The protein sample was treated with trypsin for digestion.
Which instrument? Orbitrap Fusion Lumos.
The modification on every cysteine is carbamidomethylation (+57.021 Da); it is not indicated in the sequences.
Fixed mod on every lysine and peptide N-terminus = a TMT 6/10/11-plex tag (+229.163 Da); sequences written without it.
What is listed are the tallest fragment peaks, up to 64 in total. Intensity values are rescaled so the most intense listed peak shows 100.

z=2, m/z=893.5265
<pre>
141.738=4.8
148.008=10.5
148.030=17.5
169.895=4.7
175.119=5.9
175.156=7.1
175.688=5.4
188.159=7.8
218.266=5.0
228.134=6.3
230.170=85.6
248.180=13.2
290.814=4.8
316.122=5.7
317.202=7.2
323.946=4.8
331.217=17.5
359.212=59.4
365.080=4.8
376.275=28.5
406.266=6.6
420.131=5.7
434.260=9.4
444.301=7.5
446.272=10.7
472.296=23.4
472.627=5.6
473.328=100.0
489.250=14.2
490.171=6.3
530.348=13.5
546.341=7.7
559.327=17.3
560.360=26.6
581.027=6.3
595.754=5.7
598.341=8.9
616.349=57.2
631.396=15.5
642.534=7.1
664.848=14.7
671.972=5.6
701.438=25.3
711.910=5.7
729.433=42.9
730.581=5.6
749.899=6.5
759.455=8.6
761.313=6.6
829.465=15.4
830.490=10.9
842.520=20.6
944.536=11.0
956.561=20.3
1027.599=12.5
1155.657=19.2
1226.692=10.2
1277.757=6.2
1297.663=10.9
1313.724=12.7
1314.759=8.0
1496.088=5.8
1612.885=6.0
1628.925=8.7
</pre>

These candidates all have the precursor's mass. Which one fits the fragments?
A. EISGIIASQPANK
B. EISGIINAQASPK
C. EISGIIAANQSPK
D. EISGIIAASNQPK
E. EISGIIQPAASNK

Best fit: B

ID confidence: near certain
Explained peaks:
int IN: 228.134
cleaved tag: 230.170
a1: 331.217
b1: 359.212
y1: 376.275
a2: 444.301
b2: 472.296
y2: 473.328
b3: 559.327
y3: 560.360
b4-H2O: 598.341
b4: 616.349
y4: 631.396
a5: 701.438
b5: 729.433
y5: 759.455
y6: 830.490
b6: 842.520
y7: 944.536
b7: 956.561
b8: 1027.599
b9: 1155.657
b10: 1226.692
b11: 1313.724
y11: 1314.759